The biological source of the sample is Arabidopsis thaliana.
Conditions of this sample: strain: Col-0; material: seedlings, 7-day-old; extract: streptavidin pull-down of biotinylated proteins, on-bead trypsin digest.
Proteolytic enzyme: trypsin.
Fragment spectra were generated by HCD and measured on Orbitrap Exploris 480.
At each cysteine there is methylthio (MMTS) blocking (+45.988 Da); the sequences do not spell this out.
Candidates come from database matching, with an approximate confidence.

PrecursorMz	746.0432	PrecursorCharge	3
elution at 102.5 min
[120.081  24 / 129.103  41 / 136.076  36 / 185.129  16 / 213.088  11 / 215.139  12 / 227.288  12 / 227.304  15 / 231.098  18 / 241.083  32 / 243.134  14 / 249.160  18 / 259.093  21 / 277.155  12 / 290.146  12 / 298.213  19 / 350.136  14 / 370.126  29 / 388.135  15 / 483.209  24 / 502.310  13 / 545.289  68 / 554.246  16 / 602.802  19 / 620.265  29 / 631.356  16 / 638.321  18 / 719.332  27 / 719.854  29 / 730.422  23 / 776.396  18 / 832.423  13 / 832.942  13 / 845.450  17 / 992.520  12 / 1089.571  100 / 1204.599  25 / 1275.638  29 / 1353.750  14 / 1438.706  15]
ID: EEELALLYADPFDVEAQRK
Estimated probability: 0.99
Backbone bonds with an ion: 13 of 18
Observed mass: 2235.108 Da
Stretches of unproven order: L4-A5, A16-K19
Peak assignments: imm F 120.08; y1-H2O 129.10; imm Y 136.08; LA internal 185.13; DP internal 213.09; EL-CO internal 215.14; a2 231.10; b2-H2O 241.08; EL internal 243.13; LY-CO internal 249.16; b2 259.09; LY internal 277.16; LAL internal 298.21; YAD internal 350.14; b3-H2O 370.13; b3 388.14; b4-H2O 483.21; y4 502.31; y9^2+ 545.29; b5-H2O 554.25; y10^2+ 602.80; y5 631.36; y11^2+ 638.32; y12^2+ 719.85; y6 730.42; y13^2+ 776.40; y14^2+ 832.94; y7 845.45; y8 992.52; y9 1089.57; y10 1204.60; y11 1275.64; y12 1438.71